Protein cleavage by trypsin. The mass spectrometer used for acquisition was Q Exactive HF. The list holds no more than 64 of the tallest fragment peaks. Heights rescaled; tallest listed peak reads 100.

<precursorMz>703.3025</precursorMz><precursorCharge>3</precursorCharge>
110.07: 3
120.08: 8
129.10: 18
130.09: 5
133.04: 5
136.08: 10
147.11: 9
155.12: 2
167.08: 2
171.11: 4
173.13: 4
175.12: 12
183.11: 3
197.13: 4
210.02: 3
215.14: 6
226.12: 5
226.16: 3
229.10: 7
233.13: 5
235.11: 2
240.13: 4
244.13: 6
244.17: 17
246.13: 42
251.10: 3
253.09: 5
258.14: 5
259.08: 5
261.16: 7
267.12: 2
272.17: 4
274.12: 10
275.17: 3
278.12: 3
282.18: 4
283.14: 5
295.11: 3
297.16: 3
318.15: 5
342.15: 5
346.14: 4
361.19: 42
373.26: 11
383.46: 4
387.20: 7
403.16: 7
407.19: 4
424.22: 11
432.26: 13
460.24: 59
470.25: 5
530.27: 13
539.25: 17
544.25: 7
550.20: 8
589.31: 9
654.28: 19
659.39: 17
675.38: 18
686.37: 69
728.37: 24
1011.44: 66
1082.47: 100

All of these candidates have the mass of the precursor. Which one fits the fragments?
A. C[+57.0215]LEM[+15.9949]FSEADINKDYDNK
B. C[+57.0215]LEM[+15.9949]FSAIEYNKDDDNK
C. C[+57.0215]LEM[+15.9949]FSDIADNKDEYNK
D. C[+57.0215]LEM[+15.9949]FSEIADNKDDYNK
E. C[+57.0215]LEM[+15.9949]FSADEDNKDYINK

The answer is D.

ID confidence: high
Peak labels:
mz,ion
120.08,imm F
129.10,y1-H2O
130.09,y1-NH3
133.04,a1
136.08,imm Y
147.11,y1
244.13,y2-NH3
246.13,a2
261.16,y2
267.12,internal M[+15.9949]F-CO
274.12,b2
295.11,internal M[+15.9949]F
403.16,b3
407.19,y3-NH3
424.22,y3
539.25,y4
550.20,b4
654.28,y5
1011.44,y8
1082.47,y9